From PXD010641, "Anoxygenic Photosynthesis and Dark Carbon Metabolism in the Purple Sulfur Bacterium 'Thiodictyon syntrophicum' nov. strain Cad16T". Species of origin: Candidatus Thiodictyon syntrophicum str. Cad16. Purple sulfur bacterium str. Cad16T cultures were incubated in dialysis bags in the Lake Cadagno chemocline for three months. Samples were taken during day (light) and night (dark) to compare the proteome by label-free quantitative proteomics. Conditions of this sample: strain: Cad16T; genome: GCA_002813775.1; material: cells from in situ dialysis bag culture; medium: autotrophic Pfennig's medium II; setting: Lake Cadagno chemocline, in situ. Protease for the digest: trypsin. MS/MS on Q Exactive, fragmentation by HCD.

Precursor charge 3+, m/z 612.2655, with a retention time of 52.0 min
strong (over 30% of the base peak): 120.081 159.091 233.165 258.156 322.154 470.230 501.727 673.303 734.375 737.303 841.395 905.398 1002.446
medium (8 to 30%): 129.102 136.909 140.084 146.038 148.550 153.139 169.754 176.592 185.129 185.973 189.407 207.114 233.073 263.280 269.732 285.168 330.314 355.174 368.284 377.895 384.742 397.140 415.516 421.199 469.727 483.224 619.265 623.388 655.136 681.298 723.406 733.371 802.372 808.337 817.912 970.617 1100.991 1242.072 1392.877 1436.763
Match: AGSWSNTEPPANWDM(+15.99)R, probability 90%
Modifications: oxidation on M15
Elemental formula: C78H111N23O27S
Calculated monoisotopic mass: 1833.7740 Da
Precursor error: +0.3 ppm
Explained intensity: 43%
Bond coverage: 5 of 15
From protein: SCP-2 sterol transfer family protein (THSYN_06835, A0A2K8U521)
Residues: 60-75
Taxon: Candidatus Thiodictyon
Ions assigned: 159.091: W immonium, 258.156: y2-CH4SO+, 322.154: y2+, 469.727: y8-CH4SO++, 501.727: y8++, 673.303: y5-CH4SO+, 681.298: int PPANWD, 737.303: y5+, 808.337: y6+, 841.395: y7-CH4SO+, 905.398: y7+, 1002.446: y8+